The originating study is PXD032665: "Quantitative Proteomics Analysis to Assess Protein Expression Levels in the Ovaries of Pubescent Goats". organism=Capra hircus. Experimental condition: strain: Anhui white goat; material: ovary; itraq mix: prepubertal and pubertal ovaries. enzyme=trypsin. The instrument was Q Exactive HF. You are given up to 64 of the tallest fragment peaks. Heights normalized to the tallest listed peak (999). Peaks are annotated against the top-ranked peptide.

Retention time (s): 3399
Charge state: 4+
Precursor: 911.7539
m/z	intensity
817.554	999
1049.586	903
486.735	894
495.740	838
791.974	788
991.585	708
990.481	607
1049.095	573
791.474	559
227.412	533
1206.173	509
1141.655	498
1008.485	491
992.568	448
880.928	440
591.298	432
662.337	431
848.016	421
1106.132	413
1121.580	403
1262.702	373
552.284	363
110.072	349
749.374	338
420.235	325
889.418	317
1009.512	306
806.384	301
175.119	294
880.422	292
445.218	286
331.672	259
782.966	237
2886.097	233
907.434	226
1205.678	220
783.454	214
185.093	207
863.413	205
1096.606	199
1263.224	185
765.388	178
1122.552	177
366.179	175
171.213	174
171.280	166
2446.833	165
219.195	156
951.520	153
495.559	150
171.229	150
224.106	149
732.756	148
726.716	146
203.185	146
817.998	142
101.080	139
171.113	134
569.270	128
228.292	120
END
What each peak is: y1 175.119; y4 817.554; y11^2 791.474; y12^2 848.016; y14^2 991.585; y15^2 1049.095; y18^2 1205.678; b1 420.235; b3 591.298; b4 662.337; b5 749.374; b6 806.384; b7 907.434; b8 1008.485; b9 1121.580; y11-NH3^2 782.966; b7-H2O 889.418; b8-H2O 990.481; y11^2 13C 791.974; y18^2 13C 1206.173
Best candidate: [+304.2054]-DGNASGTTLLEALDC[+71.0371]ILPPTRPTDK[+304.2054]PLR
Estimated confidence: moderate
Observed mass: 3642.986 Da